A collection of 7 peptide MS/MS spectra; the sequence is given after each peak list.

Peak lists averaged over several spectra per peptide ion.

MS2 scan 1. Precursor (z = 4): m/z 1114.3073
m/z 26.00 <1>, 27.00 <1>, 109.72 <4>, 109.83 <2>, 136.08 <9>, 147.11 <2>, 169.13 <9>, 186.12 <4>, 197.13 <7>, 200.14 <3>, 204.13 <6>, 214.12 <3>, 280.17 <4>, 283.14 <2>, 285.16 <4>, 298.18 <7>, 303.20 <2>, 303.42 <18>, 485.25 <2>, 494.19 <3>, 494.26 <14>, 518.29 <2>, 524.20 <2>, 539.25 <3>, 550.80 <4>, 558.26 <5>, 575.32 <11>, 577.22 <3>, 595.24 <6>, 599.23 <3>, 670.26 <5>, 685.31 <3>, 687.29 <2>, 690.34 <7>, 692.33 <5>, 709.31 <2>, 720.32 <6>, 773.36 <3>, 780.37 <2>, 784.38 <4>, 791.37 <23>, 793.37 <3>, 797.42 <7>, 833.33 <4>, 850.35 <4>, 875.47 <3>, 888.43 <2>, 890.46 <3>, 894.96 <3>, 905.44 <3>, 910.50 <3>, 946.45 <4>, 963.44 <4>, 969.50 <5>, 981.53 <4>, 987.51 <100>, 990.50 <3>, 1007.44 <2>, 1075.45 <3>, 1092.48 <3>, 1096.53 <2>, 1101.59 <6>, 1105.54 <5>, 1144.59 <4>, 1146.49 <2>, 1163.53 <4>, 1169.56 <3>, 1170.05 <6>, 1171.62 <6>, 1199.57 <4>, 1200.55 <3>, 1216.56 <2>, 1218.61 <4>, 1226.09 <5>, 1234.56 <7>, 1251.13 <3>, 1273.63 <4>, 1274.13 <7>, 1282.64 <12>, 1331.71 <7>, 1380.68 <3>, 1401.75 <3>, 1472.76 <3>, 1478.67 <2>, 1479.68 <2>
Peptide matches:
1. QVSGDEAYLEAAPLAELHAPAGM[Oxidation]ILPVTSGN[Deamidated]YAIPVTN[Deamidated]GSGAVGK - 0.98
Formula: C196H309N49O67S
Peak assignments: imm. Y (136.08) | y1 (147.11) | int(PV-CO) (169.13) | y2-H2O (186.12) | int(PV) (197.13) | a2 (200.14) | y2 (204.13) | int(PVT-H2O) (280.17) | int(GAVG) (285.16) | int(PVT) (298.18) | y3 (303.20) | y11-H2O++ (485.25) | y11++ (494.26) | y6 (518.29) | y12++ (550.80) | y7 (575.32) | b6-NH3 (599.23) | b7-NH3 (670.26) | b7 (687.29) | y8 (690.34) | b8-NH3 (833.33) | b8 (850.35) | y19-H2O++ (888.43) | y10 (890.46) | b9 (963.44) | y11-H2O (969.50) | y11 (987.51) | b10-NH3 (1075.45) | b10 (1092.48) | b11-NH3 (1146.49) | b11 (1163.53) | b23++ (1169.56) | b23++ isotope (1170.05) | y13 (1171.62) | b12-H2O (1216.56) | b24++ (1226.09) | b12 (1234.56) | b25-H2O++ (1273.63) | b25-NH3++ (1274.13) | b25++ (1282.64) | b27++ (1380.68)

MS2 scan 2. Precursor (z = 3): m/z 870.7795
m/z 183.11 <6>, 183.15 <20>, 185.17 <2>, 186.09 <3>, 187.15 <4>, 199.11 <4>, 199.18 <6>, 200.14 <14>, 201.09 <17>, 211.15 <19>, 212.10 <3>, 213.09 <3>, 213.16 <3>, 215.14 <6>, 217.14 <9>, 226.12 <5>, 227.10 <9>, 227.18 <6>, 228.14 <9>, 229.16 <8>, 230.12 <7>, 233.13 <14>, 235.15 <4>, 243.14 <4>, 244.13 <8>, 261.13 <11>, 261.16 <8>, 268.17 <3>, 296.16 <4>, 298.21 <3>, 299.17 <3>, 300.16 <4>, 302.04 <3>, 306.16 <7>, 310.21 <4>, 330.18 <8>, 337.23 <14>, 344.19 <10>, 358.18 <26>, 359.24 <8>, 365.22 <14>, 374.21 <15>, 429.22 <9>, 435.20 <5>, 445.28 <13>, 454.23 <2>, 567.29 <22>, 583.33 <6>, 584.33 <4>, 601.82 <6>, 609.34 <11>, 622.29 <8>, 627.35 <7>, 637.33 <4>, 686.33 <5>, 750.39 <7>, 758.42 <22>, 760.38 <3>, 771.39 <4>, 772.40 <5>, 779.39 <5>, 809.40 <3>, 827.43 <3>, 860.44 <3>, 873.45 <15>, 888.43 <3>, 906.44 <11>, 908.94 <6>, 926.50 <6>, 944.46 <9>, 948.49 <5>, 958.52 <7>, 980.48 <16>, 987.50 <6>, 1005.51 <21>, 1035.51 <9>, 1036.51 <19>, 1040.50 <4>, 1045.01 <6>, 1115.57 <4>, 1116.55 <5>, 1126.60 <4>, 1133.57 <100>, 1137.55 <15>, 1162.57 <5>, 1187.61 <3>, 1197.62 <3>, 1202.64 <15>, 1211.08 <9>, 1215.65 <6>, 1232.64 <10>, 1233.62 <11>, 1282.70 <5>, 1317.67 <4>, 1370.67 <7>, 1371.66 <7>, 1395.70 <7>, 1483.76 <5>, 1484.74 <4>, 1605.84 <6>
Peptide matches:
1. QVPVYFDGVPIYVPYDGNLDLAR - 0.85
Formula: C123H180N28O35
Peak assignments: a2 (200.14) | b2 (228.14) | int(DLA) (300.16) | int(VPI) (310.21) | y3 (359.24) | int(PIY) (374.21) | y10++ (567.29) | int(PVYFD) (622.29) | y7 (758.42) | y8 (873.45) | b8-H2O (888.43) | b8 (906.44) | b9-H2O (987.50) | b9 (1005.51) | y9 (1036.51) | y10-H2O (1115.57) | y10-NH3 (1116.55) | y10 (1133.57) | b11 (1215.65) | y11 (1232.64) | y11 isotope (1233.62) | y12 (1395.70) | y14 (1605.84)

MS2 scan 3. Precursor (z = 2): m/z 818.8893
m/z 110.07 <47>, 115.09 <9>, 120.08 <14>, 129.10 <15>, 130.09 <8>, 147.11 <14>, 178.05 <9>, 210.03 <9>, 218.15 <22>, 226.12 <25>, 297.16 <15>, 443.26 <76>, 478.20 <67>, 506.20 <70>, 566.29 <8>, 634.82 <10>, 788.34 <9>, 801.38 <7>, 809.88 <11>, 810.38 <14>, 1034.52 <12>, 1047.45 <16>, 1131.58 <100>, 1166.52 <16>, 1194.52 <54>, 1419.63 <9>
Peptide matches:
1. Q[Gln->pyro-Glu]EQHPGGATTGFPQAK - 0.99
Formula: C71H105N21O24
Peak assignments: imm. H (110.07) | imm. F (120.08) | y1-H2O (129.10) | y1-NH3 (130.09) | y1 (147.11) | y2 (218.15) | int(PQ) (226.12) | int(PQA) (297.16) | y4 (443.26) | a4 (478.20) | b4 (506.20) | y12++ (566.29) | y13++ (634.82) | b8 (788.34) | precursor-H2O++ (809.88) | precursor-NH3++ (810.38) | y11 (1034.52) | b11 (1047.45) | y12 (1131.58) | a12 (1166.52) | b12 (1194.52) | b14 (1419.63)

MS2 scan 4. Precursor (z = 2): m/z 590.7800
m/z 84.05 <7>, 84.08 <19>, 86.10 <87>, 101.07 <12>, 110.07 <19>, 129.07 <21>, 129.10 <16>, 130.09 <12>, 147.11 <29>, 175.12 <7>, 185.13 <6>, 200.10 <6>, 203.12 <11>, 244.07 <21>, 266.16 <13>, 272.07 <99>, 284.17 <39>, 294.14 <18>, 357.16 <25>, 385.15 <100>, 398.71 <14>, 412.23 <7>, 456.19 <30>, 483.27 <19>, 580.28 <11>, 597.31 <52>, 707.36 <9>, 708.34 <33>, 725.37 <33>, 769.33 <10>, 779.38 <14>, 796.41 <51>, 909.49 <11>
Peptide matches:
1. Q[Gln->pyro-Glu]C[Carbamidomethyl]LAQNAQHK - 0.99
Formula: C48H77N17O16S
Peak assignments: a1 (84.05) | imm. K-NH3 (84.08) | imm. L/I (86.10) | imm. Q (101.07) | imm. H (110.07) | y1-H2O (129.10) | y1-NH3 (130.09) | y1 (147.11) | int(LA) (185.13) | int(AQ) (200.10) | a2 (244.07) | y2-H2O (266.16) | b2 (272.07) | y2 (284.17) | a3 (357.16) | b3 (385.15) | y7++ (398.71) | y3 (412.23) | b4 (456.19) | y4 (483.27) | y5-NH3 (580.28) | y5 (597.31) | y6-NH3 (708.34) | y6 (725.37) | b7 (769.33) | y7-NH3 (779.38) | y7 (796.41) | y8 (909.49)

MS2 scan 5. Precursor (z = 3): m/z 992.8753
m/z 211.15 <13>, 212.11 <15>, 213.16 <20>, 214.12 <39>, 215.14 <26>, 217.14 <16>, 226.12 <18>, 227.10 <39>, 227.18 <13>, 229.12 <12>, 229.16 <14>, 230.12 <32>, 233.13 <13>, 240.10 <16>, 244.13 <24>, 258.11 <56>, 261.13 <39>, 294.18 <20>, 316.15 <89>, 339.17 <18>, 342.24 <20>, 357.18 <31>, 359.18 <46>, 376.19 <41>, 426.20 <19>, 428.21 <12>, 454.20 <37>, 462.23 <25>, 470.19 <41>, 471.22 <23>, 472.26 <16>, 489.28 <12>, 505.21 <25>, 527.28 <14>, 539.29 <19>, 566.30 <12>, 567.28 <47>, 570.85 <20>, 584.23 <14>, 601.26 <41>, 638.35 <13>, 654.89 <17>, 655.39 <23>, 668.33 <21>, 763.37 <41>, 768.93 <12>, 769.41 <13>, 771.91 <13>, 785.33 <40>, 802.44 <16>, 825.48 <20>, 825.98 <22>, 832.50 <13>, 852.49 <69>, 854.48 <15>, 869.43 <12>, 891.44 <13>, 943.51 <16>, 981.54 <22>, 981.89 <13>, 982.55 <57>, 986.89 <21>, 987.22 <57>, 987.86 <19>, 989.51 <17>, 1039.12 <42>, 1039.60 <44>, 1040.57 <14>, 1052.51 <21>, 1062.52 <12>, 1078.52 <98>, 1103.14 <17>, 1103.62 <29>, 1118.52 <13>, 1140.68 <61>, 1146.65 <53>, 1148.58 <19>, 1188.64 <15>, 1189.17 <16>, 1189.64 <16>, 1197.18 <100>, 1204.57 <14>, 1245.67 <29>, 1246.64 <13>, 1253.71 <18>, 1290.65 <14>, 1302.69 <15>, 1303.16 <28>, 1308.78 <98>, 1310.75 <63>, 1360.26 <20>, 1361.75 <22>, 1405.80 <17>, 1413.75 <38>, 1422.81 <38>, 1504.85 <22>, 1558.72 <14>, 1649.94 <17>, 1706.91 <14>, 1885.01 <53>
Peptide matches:
1. QEVNITSQINTVNLNPAPIKNLITGER - 0.99
Formula: C128H218N38O43
Peak assignments: a2 (230.12) | b2-H2O (240.10) | b2 (258.11) | b3-H2O (339.17) | b3 (357.18) | b4-NH3 (454.20) | y4 (462.23) | b4 (471.22) | b5-H2O (566.30) | b5-NH3 (567.28) | y10++ (570.85) | y12++ (654.89) | y12++ isotope (655.39) | b6-NH3 (668.33) | y7 (802.44) | y15++ (825.48) | y15++ isotope (825.98) | y18++ (982.55) | precursor-H2O+++ (986.89) | precursor-NH3+++ (987.22) | y19++ (1039.12) | y20++ (1103.14) | y20++ isotope (1103.62) | y10 (1140.68) | y21++ (1146.65) | y22-NH3++ (1188.64) | y22++ (1197.18) | y23++ (1253.71) | y12 (1308.78) | y24++ (1310.75) | y25++ (1360.26) | y13-NH3 (1405.80) | y13 (1422.81) | y15 (1649.94)

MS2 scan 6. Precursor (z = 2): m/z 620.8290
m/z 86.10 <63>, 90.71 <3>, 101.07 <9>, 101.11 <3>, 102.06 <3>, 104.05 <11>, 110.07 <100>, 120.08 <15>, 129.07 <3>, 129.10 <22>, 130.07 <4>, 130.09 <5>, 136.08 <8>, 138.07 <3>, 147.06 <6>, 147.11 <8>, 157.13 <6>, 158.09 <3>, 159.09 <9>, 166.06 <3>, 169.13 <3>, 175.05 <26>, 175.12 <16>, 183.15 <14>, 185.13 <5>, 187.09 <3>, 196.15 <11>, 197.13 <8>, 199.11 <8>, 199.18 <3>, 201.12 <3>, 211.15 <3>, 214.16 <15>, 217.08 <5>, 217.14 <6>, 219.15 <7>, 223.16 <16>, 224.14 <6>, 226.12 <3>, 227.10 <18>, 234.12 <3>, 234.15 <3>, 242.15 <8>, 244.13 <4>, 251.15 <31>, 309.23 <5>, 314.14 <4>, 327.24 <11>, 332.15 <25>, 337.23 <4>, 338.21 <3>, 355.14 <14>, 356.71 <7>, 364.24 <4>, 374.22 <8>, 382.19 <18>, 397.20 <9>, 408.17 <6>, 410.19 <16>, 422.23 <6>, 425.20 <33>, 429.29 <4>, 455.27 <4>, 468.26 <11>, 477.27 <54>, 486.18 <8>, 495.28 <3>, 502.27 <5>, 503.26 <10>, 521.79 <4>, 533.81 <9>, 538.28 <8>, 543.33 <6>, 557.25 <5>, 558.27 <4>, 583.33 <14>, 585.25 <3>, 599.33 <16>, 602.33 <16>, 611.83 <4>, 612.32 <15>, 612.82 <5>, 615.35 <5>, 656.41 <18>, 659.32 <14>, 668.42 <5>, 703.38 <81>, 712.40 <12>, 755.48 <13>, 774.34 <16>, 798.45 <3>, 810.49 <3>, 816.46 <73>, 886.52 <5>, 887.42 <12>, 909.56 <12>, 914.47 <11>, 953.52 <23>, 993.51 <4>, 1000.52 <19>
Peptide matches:
1. Q[Gln->pyro-Glu]GWMVLNGPKK - 0.99
Formula: C57H89N15O14S
Peak assignments: imm. L/I (86.10) | imm. K (101.11) | imm. M (104.05) | y1-H2O (129.10) | y1-NH3 (130.09) | y1 (147.11) | imm. W (159.09) | b3 (355.14) | y4 (429.29) | b4 (486.18) | y5 (543.33) | b5 (585.25) | precursor-H2O++ (611.83) | precursor-NH3++ (612.32) | precursor-NH3++ isotope (612.82) | y6 (656.41) | y7 (755.48) | y8 (886.52)

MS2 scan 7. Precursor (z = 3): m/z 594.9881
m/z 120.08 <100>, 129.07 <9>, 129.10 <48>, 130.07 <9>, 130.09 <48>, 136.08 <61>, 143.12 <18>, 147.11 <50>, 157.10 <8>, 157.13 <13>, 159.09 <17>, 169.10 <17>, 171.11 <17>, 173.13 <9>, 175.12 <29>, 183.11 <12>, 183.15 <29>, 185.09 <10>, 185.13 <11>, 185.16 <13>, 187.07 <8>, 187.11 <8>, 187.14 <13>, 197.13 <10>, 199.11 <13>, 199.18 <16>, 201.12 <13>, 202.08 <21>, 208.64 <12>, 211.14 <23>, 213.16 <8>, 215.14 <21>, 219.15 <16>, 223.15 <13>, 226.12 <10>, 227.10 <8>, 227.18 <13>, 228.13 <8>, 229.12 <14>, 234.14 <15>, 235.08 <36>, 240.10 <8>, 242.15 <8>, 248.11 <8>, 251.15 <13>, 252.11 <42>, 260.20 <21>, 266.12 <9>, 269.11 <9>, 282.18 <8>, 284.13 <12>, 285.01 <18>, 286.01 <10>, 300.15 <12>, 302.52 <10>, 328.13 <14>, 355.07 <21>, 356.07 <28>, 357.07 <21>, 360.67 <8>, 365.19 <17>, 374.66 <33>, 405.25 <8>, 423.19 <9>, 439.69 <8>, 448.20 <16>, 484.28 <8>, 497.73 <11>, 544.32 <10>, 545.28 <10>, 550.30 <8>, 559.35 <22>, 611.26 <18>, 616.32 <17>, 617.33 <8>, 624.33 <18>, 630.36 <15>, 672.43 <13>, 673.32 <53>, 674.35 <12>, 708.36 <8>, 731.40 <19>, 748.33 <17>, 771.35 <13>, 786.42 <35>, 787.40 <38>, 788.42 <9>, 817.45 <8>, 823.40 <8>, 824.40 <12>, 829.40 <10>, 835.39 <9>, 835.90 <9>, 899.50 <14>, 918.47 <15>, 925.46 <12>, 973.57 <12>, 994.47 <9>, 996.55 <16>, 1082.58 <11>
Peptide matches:
1. QVDPAIYPLIGAQGQGR - 0.99
Formula: C79H127N23O24
Peak assignments: imm. Y (136.08) | y1 (175.12) | b2 (228.13) | b4-NH3 (423.19) | y5 (545.28) | y6 (616.32) | y6 isotope (617.33) | b6 (624.33) | y8 (786.42) | b7 (787.40) | b7 isotope (788.42) | y9 (899.50) | y10 (996.55)

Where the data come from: Species: Escherichia coli. Fragmentation used: HCD.